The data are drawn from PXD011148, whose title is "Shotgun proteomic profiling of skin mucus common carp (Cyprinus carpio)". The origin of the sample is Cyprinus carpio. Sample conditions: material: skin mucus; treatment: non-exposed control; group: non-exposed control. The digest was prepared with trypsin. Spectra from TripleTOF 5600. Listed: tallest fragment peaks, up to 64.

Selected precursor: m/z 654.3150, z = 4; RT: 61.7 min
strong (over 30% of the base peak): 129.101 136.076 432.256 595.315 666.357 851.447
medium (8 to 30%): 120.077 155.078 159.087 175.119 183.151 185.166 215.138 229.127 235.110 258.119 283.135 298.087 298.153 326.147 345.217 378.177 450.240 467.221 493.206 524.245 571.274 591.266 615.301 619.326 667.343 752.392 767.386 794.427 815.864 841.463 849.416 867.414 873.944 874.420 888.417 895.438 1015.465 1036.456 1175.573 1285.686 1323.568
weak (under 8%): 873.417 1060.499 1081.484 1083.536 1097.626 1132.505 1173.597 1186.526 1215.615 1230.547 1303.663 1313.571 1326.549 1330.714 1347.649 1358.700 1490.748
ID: [Gln->pyro-Glu]-QFFSNWKDKDQTTGPGQAYSIGR (fairly high)
Share of listed intensity explained: 37%
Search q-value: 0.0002
Annotation:
- imm(Y), 136.076
- y1, 175.119
- a3, 378.177
- y4, 432.256
- b4, 493.206
- y5, 595.315
- y6, 666.357
- y7, 794.427
- y8, 851.447
- b8, 1036.456